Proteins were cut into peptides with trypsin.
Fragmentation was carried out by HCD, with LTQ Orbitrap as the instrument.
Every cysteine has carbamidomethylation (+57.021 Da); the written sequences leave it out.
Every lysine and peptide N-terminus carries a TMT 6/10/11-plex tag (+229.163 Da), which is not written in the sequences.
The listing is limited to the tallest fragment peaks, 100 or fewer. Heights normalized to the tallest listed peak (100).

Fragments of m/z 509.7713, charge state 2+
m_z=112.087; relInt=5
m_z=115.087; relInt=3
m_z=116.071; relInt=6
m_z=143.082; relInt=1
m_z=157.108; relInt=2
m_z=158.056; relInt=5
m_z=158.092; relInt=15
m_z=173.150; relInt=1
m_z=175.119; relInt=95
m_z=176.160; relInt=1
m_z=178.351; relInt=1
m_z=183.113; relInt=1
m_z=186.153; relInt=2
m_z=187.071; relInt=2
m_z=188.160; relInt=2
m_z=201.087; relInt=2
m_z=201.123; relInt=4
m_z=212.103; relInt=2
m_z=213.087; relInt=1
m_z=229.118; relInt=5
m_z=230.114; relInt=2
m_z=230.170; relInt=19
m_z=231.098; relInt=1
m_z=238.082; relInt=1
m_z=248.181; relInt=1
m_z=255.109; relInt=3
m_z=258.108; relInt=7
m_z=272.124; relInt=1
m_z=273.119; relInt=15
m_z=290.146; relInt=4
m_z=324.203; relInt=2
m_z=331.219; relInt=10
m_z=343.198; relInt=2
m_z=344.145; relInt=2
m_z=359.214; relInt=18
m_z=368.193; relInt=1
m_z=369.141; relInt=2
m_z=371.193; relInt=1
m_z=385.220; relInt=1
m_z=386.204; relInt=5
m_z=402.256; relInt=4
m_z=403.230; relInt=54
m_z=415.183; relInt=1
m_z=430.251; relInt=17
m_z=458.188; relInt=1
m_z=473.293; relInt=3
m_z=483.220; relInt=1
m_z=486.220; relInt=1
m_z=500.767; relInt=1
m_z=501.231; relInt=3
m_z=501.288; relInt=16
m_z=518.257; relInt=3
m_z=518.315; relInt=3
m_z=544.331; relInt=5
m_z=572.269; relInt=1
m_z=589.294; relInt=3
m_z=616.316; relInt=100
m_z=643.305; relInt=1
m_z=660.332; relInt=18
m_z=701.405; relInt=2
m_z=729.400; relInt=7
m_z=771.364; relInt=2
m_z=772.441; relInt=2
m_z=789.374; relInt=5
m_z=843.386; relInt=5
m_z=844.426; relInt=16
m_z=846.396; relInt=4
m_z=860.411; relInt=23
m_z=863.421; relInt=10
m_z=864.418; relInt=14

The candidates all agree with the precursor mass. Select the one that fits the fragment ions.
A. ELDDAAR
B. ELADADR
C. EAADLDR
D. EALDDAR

Pick C, EAADLDR. Matched b and y ions: 4 for A, 6 for B, 12 for C and 6 for D.

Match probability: 99%
Matched peaks: {"616.316": "b4", "175.119": "y1", "403.230": "y3", "230.170": "intact tag", "359.214": "b1", "660.332": "y6", "430.251": "b2", "844.426": "b6", "501.288": "b3", "273.119": "y2-NH3", "158.092": "y1-NH3", "331.219": "a1", "729.400": "b5", "258.108": "int. AAD", "229.118": "int. DL", "112.087": "imm. R-NH3", "386.204": "y3-NH3", "290.146": "y2", "201.123": "int. DL-CO", "402.256": "a2", "473.293": "a3", "589.294": "y5", "518.257": "y4", "501.231": "y4-NH3", "115.087": "int. AA-CO", "701.405": "a5", "157.108": "y1-H2O", "344.145": "int. DLD", "187.071": "int. AD", "143.082": "int. AA", "500.767": "p-H2O 2+", "572.269": "y5-NH3", "643.305": "y6-NH3", "385.220": "y3-H2O", "415.183": "int. ADLD", "371.193": "int. AADL"}